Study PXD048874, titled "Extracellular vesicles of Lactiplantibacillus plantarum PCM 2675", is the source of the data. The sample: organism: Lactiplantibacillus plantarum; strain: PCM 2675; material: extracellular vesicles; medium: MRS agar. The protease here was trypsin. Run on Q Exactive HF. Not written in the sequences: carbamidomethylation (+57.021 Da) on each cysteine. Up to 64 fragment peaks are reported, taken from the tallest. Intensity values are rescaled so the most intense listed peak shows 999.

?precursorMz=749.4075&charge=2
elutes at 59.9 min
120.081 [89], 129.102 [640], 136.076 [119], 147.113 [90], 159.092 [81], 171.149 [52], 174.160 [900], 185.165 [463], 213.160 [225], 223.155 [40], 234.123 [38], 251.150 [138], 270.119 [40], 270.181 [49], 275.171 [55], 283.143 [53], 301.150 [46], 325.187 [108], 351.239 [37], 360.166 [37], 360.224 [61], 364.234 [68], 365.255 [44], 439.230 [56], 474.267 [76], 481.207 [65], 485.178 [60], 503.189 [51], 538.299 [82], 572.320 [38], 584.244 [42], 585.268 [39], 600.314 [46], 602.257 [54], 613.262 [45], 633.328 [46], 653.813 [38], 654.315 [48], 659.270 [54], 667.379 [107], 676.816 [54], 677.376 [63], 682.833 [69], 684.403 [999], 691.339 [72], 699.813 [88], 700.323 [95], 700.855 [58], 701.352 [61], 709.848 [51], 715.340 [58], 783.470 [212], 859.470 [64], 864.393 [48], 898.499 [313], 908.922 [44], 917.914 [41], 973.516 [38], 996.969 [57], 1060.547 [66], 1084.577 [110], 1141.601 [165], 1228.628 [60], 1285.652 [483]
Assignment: VIGSGWDVPLNNVK
How sure: 99%
Cleavages seen: 10 of 13
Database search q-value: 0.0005
Order not fixed by the main ion series: V1-I2, P9-L10, N12-V13
Labelled peaks: y1-H2O at 129.102, y1 at 147.113, imm(W) at 159.092, a2 at 185.165, b2 at 213.160, b3 at 270.181, internal PLN at 325.187, y3 at 360.224, internal PLNN at 439.230, y4 at 474.267, internal PLNNV at 538.299, a6 at 572.320, b6 at 600.314, y6-NH3 at 667.379, y6 at 684.403, b7 at 715.340, y7 at 783.470, y8 at 898.499, y9 at 1084.577, y10 at 1141.601, y11 at 1228.628, y12 at 1285.652